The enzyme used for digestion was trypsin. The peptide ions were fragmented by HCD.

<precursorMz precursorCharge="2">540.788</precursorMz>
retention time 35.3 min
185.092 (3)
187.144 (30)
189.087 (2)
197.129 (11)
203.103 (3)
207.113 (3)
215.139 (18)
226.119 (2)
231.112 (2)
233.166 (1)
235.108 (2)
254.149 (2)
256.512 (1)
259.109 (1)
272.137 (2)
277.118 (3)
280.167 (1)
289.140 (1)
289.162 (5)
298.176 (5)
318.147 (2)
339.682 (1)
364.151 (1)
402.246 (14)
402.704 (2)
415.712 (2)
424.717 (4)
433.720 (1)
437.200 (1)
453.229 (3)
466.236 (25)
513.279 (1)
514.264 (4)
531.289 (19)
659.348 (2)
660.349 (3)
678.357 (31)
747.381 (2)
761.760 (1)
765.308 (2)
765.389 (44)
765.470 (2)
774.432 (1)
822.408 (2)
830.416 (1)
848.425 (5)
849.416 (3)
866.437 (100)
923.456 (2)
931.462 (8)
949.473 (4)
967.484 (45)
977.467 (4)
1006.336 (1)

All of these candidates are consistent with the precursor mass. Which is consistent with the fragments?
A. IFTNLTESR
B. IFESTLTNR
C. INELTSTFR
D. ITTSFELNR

Candidate D.

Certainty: confident, 99%
Matched peaks:
ion	m/z
y7	866.437
y8	967.484
y6	765.389
y5	678.357
a2	187.144
y4	531.289
b2	215.139
y3	402.246
b2-H2O	197.129
y2	289.162
b3-H2O	298.176
y7-H2O	848.425
y8-H2O	949.473
y4-NH3	514.264
y7-H2O++	424.717
y5-H2O	660.349
int TT	203.103
int TT-H2O	185.092
int SF-CO	207.113
int FE	277.118
y7-NH3	849.416
y6-H2O	747.381
y2-NH3	272.137
int SF	235.108
int TS	189.087
int SFE	364.151
y5++	339.682
y4-H2O	513.279
y7++	433.720
int TTSF	437.200
int FE-H2O	259.109